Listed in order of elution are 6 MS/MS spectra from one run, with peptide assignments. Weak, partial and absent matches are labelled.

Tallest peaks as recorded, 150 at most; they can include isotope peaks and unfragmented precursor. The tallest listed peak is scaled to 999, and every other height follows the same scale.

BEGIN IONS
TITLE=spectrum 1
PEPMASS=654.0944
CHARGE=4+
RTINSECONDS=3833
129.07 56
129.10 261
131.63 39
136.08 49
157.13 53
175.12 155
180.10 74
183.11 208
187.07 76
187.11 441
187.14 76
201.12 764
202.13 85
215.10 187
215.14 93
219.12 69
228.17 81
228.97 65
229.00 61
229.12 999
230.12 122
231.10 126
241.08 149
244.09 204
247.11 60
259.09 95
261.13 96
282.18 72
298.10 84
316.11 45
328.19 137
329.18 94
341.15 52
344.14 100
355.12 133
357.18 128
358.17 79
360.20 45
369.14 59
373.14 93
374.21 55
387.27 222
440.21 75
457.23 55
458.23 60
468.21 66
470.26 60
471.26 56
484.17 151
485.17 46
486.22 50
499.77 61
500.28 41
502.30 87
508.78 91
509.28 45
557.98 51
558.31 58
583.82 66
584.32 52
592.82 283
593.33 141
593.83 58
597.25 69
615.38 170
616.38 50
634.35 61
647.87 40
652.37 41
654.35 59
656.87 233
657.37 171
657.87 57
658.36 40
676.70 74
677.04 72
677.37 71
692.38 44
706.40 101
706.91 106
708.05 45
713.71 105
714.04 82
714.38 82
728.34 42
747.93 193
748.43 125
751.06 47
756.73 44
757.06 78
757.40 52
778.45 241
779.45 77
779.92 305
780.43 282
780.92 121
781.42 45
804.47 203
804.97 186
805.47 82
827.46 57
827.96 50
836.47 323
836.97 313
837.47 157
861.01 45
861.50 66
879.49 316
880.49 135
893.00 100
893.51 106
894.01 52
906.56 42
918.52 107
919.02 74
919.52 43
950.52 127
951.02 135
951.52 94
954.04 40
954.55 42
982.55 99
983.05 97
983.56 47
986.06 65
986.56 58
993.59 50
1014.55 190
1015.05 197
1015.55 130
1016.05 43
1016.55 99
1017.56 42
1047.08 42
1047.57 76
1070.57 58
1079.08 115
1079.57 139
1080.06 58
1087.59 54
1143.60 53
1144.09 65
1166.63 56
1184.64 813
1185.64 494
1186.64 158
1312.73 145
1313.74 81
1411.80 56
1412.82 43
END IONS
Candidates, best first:
  LDLEEGADILMVKPAHTYLDVIR with an M+2 precursor | 45%
  LDIEEGADILMVKPAHTYLDVIR with an M+2 precursor | 45%
I/L variants: identical fragment masses.
Peak annotations, assuming the first: 229.12 b2; 1184.64 y10; 201.12 a2; 1185.64 y10 M+1; 187.11 DV-CO internal; 879.49 y7; 592.82 y10^2; 778.45 y6; 656.87 y11^2; 387.27 y3; 244.09 GAD internal; 215.10 DV internal; 657.37 y11^2 M+1; 615.38 y5; 1186.64 y10 M+2; 175.12 y1; 241.08 EE-H2O internal; 1312.73 y11; 593.33 y10^2 M+1; 328.19 LDV internal; 880.49 y7 M+1; 357.18 GADI internal; 231.10 EE-CO internal; 230.12 b2 M+1; 706.91 y12^2 M+1; 706.40 y12^2; 259.09 EE internal; 373.14 EGAD internal; 508.78 y8^2; 502.30 y4; 202.13 a2 M+1; 298.10 EEG-H2O internal; 1313.74 y11 M+1; 228.17 VK internal; 779.45 y6 M+1; 583.82 y10-H2O^2; 499.77 y8-H2O^2; 1070.57 y9-NH3; 593.83 y10^2 M+2; 657.87 y11^2 M+2; 129.07 GA internal; 1411.80 y12; 1166.63 y10-H2O; 1087.59 y9; 584.32 y10-H2O^2 M+1; 616.38 y5 M+1; 136.08 imm(Y); 316.11 EEG internal; 509.28 y8^2 M+1; 1412.82 y12 M+1; 728.34 b7; 500.28 y8-H2O^2 M+1; 652.37 y17^3; 647.87 y11-H2O^2

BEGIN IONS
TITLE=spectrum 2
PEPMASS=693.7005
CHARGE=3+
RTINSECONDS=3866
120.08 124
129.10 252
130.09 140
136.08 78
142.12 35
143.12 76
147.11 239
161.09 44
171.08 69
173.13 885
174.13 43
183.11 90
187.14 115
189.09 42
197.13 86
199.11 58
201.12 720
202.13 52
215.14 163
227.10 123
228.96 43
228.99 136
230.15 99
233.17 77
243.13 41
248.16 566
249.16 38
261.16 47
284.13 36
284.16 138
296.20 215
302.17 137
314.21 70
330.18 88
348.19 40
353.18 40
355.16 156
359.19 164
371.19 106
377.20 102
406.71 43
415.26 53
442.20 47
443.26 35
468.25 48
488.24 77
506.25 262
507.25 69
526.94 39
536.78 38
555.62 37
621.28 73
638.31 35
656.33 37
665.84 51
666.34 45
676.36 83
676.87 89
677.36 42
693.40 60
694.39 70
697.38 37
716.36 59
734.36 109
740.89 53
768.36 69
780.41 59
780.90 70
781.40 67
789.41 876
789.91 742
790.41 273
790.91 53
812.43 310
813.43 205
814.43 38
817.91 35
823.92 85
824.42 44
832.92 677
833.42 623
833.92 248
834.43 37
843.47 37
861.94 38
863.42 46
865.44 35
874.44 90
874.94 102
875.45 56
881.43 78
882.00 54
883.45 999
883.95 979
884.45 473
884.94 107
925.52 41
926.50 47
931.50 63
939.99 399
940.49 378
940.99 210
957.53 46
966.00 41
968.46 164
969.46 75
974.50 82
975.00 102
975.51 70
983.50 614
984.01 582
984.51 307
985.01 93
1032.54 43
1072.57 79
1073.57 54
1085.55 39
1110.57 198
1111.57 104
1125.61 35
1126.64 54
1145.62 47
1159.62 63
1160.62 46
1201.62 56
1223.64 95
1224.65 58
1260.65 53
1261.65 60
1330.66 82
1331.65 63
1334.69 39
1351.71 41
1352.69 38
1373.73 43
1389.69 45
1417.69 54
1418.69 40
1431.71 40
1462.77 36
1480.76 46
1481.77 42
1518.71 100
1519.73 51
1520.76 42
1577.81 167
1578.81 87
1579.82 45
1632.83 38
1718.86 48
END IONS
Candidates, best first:
  ISITSPEQIK[+14.0157]SFLDEETK | 90%
Peak annotations: 883.45 y15^2; 883.95 y15^2 M+1; 173.13 a2; 789.41 y13^2; 789.91 y13^2 M+1; 201.12 b2; 832.92 y14^2; 833.42 y14^2 M+1; 983.50 y17^2; 984.01 y17^2 M+1; 248.16 y2; 884.45 y15^2 M+2; 939.99 y16^2; 940.49 y16^2 M+1; 984.51 y17^2 M+2; 790.41 y13^2 M+2; 506.25 y4; 129.10 y1-H2O; 833.92 y14^2 M+2; 147.11 y1; 296.20 b3-H2O; 940.99 y16^2 M+2; 1110.57 y9; 1577.81 y13; 968.46 y8; 359.19 y3-H2O; 215.14 IT internal; 355.16 PEQ internal; 130.09 y1-NH3; 284.16 SIT-H2O internal; 302.17 SIT internal; 120.08 imm(F); 227.10 PE internal; 187.14 IT-CO internal; 734.36 y6; 884.94 y15^2 M+3; 371.19 EQI internal; 1111.57 y9 M+1; 874.94 y15-H2O^2 M+1; 377.20 y3; 975.00 y17-H2O^2 M+1; 230.15 y2-H2O; 985.01 y17^2 M+3; 874.44 y15-H2O^2; 183.11 b2-H2O; 676.87 y11^2 M+1; 330.18 SFL-H2O internal; 1578.81 y13 M+1; 197.13 IT-H2O internal; 823.92 y14-H2O^2; 676.36 y11^2; 974.50 y17-H2O^2; 881.43 y7; 233.17 FL-CO internal; 488.24 y4-H2O; 969.46 y8 M+1; 621.28 y5; 975.51 y17-H2O^2 M+2; 314.21 b3; 780.90 y13-H2O^2 M+1; 507.25 y4 M+1; 171.08 TS-H2O internal; 781.40 y13-H2O^2 M+2; 780.41 y13-H2O^2; 199.11 PE-CO internal; 875.45 y15-H2O^2 M+2; 415.26 b4; 790.91 y13^2 M+3; 740.89 y12^2; 202.13 b2 M+1; 468.25 PEQI internal; 442.20 SPEQ internal; 261.16 FL internal; 863.42 y7-H2O; 1480.76 y12; 1579.82 y13 M+2; 824.42 y14-H2O^2 M+1; 161.09 TS-CO internal; 174.13 a2 M+1; 1481.77 y12 M+1; 677.36 y11^2 M+2; 189.09 TS internal; 1351.71 y11; 353.18 EQI-H2O internal; 348.19 SFL internal; 1334.69 y11-NH3; 249.16 y2 M+1

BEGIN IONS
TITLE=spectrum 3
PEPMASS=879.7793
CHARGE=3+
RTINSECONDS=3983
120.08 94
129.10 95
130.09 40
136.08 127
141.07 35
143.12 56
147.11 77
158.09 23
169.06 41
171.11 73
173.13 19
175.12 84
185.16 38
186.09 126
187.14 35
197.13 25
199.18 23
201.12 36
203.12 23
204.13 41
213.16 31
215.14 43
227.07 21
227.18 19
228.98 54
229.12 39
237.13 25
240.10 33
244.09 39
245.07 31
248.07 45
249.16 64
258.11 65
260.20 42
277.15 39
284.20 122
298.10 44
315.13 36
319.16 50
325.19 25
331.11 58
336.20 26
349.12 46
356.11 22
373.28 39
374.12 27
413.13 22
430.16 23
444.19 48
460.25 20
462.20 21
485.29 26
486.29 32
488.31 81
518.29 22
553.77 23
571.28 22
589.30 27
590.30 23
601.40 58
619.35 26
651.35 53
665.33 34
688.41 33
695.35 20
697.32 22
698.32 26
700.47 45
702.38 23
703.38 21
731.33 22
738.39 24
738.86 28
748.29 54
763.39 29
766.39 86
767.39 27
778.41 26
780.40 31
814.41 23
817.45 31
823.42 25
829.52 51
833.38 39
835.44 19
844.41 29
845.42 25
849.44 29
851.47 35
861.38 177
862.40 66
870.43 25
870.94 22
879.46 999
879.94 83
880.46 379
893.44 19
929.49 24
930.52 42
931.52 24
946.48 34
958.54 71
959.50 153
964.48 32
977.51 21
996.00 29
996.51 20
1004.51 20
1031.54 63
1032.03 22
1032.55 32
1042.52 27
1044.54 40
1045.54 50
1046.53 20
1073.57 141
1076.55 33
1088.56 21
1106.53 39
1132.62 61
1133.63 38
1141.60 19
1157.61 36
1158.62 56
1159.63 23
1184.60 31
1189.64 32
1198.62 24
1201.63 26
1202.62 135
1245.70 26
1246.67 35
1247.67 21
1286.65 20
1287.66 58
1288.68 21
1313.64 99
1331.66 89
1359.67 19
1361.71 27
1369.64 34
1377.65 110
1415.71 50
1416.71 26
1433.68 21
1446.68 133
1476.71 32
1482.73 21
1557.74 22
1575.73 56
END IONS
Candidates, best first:
  SC[+57.0215]TLLAVEAN[+0.9840]NSEITTIEGLAKDGK with an M+2 precursor | 45%
  SC[+57.0215]TLLAVEANN[+0.9840]SEITTIEGLAKDGK with an M+2 precursor | 40%
Peak annotations, assuming the first: 129.10 y1-H2O; 147.11 y1; 1132.62 y11; 331.11 b3-H2O; 319.16 y3; 444.19 b4-H2O; 349.12 b3; 248.07 b2; 930.52 y9; 204.13 y2; 130.09 y1-NH3; 1133.63 y11 M+1; 817.45 y8; 1245.70 y12; 931.52 y9 M+1; 518.29 y5; 462.20 b4

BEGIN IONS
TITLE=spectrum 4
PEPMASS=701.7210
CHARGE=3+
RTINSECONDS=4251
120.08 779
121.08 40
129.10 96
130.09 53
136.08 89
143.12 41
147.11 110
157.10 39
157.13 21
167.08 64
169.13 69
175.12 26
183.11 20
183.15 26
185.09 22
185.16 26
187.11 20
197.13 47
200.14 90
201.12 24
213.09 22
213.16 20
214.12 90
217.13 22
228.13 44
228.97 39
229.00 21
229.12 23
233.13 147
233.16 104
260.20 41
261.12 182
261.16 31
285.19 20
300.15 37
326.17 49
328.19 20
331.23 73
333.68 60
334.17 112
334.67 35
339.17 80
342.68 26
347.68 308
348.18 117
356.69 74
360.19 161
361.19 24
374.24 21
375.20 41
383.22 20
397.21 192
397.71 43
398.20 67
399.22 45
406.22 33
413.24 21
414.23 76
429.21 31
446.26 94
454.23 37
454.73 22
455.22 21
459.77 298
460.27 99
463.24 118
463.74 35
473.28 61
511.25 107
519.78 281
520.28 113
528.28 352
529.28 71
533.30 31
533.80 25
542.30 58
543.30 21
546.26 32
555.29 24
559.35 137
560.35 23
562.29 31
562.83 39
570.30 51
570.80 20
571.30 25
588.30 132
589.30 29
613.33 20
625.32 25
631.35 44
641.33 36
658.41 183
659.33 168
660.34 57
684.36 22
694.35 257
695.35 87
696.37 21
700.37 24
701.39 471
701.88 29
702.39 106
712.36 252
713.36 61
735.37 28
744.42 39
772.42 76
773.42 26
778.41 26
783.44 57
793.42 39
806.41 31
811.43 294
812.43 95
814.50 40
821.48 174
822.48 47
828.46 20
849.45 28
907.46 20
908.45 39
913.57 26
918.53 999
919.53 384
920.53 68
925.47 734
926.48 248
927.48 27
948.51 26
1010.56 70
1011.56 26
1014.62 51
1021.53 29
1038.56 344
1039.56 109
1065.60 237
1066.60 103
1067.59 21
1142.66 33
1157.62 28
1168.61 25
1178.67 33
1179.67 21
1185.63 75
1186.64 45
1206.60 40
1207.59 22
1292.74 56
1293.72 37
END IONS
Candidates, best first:
  K[+14.0157]AAENPSVNLFPYVLDAIK | 65%
  KAAE[+14.0157]NPSVNLFPYVLDAIK | 20%
The fragments leave the site open.
Peak annotations, assuming the first: 918.53 y8; 120.08 imm(F); 925.47 b9; 919.53 y8 M+1; 528.28 b5; 1038.56 b10; 347.68 b7-H2O^2; 459.77 y8^2; 811.43 b8; 519.78 b10^2; 694.35 b7-H2O; 712.36 b7; 926.48 b9 M+1; 1065.60 y9; 658.41 y6; 261.12 PY internal; 821.48 y7; 360.19 PYV internal; 233.13 PY-CO internal; 559.35 y5; 588.30 PYVLD internal; 463.24 b9^2; 348.18 b7-H2O^2 M+1; 520.28 b10^2 M+1; 147.11 y1; 1039.56 b10 M+1; 511.25 b5-NH3; 233.16 LF-CO internal; 1066.60 y9 M+1; 460.27 y8^2 M+1; 129.10 y1-H2O; 812.43 b8 M+1; 446.26 y4; 200.14 NL-CO internal; 214.12 VN internal; 136.08 imm(Y); 695.35 b7-H2O M+1; 414.23 b4; 1185.63 b11; 356.69 b7^2; 331.23 y3; 529.28 b5 M+1; 1010.56 a10; 920.53 y8 M+2; 398.20 NPSV internal; 167.08 PS-H2O internal; 713.36 b7 M+1; 473.28 PYVL internal; 783.44 a8; 1292.74 y11; 130.09 y1-NH3; 197.13 b2-NH3; 822.48 y7 M+1; 1186.64 b11 M+1; 399.22 VLDA internal; 228.13 NL internal; 260.20 y2; 375.20 NLF internal; 121.08 imm(F) M+1; 157.10 PS-CO internal; 793.42 b8-H2O; 908.45 b9-NH3; 454.23 b9-H2O^2; 300.15 LDA internal; 463.74 b9^2 M+1; 1178.67 y10; 406.22 b8^2; 261.16 LF internal; 533.30 y9^2; 1021.53 b10-NH3; 589.30 PYVLD internal M+1; 927.48 b9 M+2; 185.16 VL-CO internal; 1168.61 b11-NH3; 361.19 PYV internal M+1; 201.12 LD-CO internal; 560.35 y5 M+1; 229.12 LD internal; 185.09 PS internal; 454.73 b9-NH3^2; 1179.67 y10 M+1; 413.24 LDAI internal; 187.11 SV internal; 328.19 VLD internal; 907.46 b9-H2O; 285.19 b3; 213.16 VL internal

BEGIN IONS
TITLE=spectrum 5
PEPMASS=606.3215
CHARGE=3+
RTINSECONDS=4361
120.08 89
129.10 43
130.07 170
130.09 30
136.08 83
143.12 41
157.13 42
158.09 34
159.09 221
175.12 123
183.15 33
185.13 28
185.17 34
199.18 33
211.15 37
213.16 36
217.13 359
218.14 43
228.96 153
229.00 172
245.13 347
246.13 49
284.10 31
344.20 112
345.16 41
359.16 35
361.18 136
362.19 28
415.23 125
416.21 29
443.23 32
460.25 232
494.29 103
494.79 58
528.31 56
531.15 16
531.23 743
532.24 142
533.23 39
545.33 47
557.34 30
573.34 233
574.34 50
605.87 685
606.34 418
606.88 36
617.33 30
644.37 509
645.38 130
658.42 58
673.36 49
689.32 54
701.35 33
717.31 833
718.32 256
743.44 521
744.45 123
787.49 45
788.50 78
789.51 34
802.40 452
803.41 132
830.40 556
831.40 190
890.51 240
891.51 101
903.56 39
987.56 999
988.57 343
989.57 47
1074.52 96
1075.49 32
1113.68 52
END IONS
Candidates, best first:
  RAGMDWIPFVAIAGE[+14.0157]R[+14.0157] | 85%
Peak annotations: 987.56 y9; 717.31 b6; 531.23 b5; 830.40 b7; 743.44 y7; 644.37 y6; 802.40 a7; 217.13 PF-CO internal; 245.13 PF internal; 988.57 y9 M+1; 718.32 b6 M+1; 890.51 y8; 573.34 y5; 460.25 y4; 159.09 imm(W); 831.40 b7 M+1; 532.24 b5 M+1; 803.41 a7 M+1; 645.38 y6 M+1; 415.23 PFVA internal; 744.45 y7 M+1; 344.20 PFV internal; 494.29 y9^2; 891.51 y8 M+1; 1074.52 b9; 120.08 imm(F); 494.79 y9^2 M+1; 689.32 a6; 574.34 y5 M+1; 246.13 PF internal M+1; 989.57 y9 M+2; 218.14 PF-CO internal M+1; 157.13 AI-CO internal; 211.15 IP internal; 359.16 b6^2; 183.15 IP-CO internal; 443.23 y4-NH3; 416.21 b4; 185.13 AI internal

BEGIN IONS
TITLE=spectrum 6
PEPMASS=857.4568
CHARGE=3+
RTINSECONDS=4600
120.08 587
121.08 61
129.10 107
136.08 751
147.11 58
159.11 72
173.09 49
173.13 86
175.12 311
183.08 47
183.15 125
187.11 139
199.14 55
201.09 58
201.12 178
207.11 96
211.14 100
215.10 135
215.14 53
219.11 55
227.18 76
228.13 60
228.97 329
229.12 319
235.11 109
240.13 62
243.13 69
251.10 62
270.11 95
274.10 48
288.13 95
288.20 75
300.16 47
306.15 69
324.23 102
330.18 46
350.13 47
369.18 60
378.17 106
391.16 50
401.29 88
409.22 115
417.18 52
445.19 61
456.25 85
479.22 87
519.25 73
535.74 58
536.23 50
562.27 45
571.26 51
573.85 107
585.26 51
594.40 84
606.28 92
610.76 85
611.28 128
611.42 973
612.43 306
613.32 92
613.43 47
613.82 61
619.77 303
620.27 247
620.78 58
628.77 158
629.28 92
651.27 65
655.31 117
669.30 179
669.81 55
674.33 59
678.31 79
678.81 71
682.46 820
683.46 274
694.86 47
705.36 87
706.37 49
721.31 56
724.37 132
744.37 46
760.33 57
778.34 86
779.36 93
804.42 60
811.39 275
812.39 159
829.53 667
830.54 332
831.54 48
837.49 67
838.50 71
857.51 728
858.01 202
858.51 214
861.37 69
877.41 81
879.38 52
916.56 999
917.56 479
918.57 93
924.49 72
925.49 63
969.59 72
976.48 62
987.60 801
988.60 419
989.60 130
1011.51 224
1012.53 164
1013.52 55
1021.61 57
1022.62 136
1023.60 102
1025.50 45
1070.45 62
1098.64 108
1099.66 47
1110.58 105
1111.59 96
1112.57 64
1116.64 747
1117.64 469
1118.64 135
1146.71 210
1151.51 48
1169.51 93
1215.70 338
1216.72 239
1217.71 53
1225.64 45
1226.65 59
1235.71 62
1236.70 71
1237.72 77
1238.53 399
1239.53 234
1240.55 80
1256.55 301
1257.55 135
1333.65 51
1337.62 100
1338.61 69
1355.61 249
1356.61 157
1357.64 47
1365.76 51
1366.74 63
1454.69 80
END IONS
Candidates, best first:
  VDYTGDKN[+0.9840]GFASVVEASFAPILIR | 90%
Peak annotations: 916.56 y8; 611.42 y5; 682.46 y6; 987.60 y9; 136.08 imm(Y); 1116.64 y10; 829.53 y7; 120.08 imm(F); 917.56 y8 M+1; 1117.64 y10 M+1; 988.60 y9 M+1; 1238.53 b12-H2O; 1215.70 y11; 830.54 y7 M+1; 229.12 VE internal; 175.12 y1; 612.43 y5 M+1; 619.77 b12-H2O^2; 1256.55 b12; 683.46 y6 M+1; 1355.61 b13; 620.27 b12-H2O^2 M+1; 1239.53 b12-H2O M+1; 669.30 b13-H2O^2; 201.12 VE-CO internal; 628.77 b12^2; 1356.61 b13 M+1; 187.11 a2; 215.10 b2; 1257.55 b12 M+1; 1118.64 y10 M+2; 989.60 y9 M+2; 183.15 PI-CO internal; 235.11 SF internal; 1098.64 y10-H2O; 378.17 b3; 324.23 PIL internal; 211.14 PI internal; 1337.62 b13-H2O; 207.11 SF-CO internal; 288.13 FAS-H2O internal; 1169.51 b11; 779.36 b7; 918.57 y8 M+2; 401.29 y3; 479.22 b4; 594.40 y5-NH3; 1454.69 b14; 1240.55 b12-H2O M+2; 678.31 b13^2; 227.18 IL internal; 288.20 y2; 969.59 y9-H2O; 678.81 b13^2 M+1; 1338.61 b13-H2O M+1; 306.15 FAS internal; 651.27 b6; 121.08 imm(F) M+1; 201.09 EA internal; 669.81 b13-H2O^2 M+1; 219.11 FA internal; 199.14 VV internal; 585.26 b11^2; 391.16 N[+0.9840]GFA internal; 536.23 b5; 173.09 EA-CO internal; 1151.51 b11-H2O; 831.54 y7 M+2; 300.16 VEA internal; 613.43 y5 M+2; 183.08 EA-H2O internal

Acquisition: Sample conditions: organism: Metallosphaera javensis and Candidatus Micrarchaeota ARM-1; material: whole cells; treatment: co-culture with symbiont ARM-1. Protease: trypsin. Fragment spectra were generated by HCD and measured on Orbitrap Exploris 480.